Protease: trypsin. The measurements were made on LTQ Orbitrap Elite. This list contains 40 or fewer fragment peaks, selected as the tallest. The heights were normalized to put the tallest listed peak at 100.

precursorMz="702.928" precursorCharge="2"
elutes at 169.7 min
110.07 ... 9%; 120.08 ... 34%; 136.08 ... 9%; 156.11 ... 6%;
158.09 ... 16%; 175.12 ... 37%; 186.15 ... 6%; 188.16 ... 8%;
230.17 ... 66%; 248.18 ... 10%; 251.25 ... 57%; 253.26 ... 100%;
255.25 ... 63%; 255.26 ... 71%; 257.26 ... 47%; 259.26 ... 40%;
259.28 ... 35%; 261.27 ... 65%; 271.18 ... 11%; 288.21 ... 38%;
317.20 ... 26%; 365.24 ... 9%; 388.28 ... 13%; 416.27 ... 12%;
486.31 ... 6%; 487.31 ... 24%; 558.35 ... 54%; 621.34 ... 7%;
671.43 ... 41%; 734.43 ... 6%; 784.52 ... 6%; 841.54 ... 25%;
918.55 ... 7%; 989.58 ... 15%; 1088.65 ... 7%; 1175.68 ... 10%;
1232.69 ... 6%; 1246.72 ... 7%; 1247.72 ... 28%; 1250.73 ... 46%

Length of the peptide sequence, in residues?
It has 11 residues.

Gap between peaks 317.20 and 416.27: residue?
Here the gap is 99.07, a match for valine (V) with its residue mass of 99.07.

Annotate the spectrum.
175.12 = y1+ +R; 288.21 = y2+ +L; 621.34 = y5+ +GFE; 734.43 = y6+ +L; 918.55 = y8+ +AL; 989.58 = y9+ +A; 1088.65 = y10+ +V; 317.20 = b1+ +[TMT6plex]-S; 416.27 = b2+ +V; 487.31 = b3+ +A; 558.35 = b4+ +A; 671.43 = b5+ +L; 784.52 = b6+ +L; 841.54 = b7+ +G; 158.09 = y1-NH3+; 271.18 = y2-NH3+; 388.28 = a2+; 120.08 = F immonium; 230.17 = cleaved tag

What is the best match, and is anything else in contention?
[TMT6plex]-SVAALLGFELR, 99%

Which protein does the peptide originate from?
Nucleolin (MGAL_10B010794, A0A8B6CDF0), residues 155 to 165.

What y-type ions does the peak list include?
y1, y2, y5, y6, y8, y9 and y10.

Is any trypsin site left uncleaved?
It has none.

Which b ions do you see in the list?
b1, b2, b3, b4, b5, b6 and b7.